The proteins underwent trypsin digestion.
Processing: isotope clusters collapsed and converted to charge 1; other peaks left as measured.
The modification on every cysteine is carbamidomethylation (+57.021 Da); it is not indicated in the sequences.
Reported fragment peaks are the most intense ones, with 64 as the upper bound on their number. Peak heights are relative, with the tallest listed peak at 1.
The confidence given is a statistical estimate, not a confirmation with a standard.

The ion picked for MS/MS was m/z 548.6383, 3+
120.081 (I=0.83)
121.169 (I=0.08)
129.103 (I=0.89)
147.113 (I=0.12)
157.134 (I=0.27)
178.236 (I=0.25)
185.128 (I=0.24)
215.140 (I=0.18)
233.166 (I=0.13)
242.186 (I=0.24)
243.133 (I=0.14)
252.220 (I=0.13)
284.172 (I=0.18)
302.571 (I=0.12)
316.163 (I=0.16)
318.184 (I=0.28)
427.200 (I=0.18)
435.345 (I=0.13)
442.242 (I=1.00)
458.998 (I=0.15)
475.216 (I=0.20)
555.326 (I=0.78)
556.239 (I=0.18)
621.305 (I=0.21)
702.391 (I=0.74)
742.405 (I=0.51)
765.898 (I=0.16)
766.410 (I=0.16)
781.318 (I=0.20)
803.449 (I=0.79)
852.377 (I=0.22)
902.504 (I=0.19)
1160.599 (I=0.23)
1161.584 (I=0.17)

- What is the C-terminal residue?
  It is lysine (K).

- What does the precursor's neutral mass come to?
  The neutral mass is 1642.893 Da, from (m/z − 1.00728) × 3.

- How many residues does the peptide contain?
  The peptide is 14 residues long.

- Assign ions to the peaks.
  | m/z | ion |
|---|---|
| 147.113 | y1 |
| 284.172 | y2 |
| 442.242 | y4 |
| 555.326 | y5 |
| 702.391 | y6 |
| 803.449 | y7 |
| 902.504 | y8 |
| 1160.599 | y10 |
| 765.898 | y13++ |
| 242.186 | b2 |
| 742.405 | b6 |
| 129.103 | y1-H2O |
| 215.140 | int IE-CO |
| 243.133 | int IE |
| 318.184 | int FLG |
| 120.081 | immonium F |

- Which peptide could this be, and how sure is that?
  #1 LKIEEEVTFLGTHK [99%]

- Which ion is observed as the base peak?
  You are looking at y4 at m/z 442.242, which corresponds to the last 4 residues (GTHK), charge 1+.

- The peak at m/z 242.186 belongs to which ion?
  The ion observed at m/z 242.186 is b2. It represents the first 2 residues (LK), charge 1+.